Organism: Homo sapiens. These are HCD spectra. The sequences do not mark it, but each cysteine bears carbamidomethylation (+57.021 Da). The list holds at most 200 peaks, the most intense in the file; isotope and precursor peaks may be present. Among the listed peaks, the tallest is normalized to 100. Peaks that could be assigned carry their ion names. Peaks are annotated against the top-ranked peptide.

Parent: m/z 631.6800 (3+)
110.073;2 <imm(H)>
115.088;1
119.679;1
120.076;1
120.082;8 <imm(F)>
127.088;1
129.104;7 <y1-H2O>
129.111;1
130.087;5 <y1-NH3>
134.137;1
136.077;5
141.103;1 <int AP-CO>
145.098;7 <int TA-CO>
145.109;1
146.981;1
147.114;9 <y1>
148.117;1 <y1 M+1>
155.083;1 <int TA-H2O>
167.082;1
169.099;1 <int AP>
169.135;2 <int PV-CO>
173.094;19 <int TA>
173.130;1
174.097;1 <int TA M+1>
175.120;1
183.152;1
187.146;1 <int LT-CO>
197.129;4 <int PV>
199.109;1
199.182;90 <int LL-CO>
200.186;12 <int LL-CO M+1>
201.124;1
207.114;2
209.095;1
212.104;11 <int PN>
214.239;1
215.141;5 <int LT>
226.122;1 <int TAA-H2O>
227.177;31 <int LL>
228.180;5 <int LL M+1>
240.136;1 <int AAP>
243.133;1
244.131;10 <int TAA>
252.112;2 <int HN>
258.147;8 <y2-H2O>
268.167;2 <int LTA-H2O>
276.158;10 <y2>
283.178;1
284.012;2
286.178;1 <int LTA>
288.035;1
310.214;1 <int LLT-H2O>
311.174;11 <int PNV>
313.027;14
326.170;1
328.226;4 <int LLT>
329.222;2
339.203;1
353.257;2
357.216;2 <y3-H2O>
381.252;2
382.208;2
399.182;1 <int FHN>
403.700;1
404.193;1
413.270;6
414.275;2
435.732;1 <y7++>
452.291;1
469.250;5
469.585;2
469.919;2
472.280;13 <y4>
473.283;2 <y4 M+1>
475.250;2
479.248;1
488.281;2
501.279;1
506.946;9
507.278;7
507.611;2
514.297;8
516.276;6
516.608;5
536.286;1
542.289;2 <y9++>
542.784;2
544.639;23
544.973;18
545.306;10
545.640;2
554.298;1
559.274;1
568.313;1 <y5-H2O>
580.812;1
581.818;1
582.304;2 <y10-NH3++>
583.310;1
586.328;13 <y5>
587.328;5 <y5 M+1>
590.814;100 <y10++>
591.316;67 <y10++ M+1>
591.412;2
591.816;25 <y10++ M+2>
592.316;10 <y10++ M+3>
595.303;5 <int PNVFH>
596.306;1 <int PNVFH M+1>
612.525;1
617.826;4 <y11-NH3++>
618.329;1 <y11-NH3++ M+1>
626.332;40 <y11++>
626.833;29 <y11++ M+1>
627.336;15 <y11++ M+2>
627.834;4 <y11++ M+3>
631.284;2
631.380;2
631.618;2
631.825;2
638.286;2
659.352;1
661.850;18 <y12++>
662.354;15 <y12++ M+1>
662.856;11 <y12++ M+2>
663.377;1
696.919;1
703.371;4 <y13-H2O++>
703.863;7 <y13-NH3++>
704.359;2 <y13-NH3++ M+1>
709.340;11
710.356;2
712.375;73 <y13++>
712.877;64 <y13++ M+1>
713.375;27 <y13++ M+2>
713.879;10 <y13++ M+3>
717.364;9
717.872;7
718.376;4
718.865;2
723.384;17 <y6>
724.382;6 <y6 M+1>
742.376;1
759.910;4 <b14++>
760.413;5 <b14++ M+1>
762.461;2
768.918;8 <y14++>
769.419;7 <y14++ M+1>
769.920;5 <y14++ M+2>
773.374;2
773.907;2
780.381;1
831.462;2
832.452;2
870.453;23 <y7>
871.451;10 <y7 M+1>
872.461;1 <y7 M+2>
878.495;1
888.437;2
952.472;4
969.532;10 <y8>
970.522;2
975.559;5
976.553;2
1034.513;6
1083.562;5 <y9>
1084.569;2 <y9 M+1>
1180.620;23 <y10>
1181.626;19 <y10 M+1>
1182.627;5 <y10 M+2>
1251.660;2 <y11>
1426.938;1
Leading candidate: SRLLTAAPNVFHNPVEK
Posterior probability: 90%
Calculated monoisotopic mass: 1892.0268 Da
Intensity explained: 79%
Taxon: Homo sapiens
Precursor neutral mass: 1892.018 Da
Order not fixed by the main ion series: S1-L3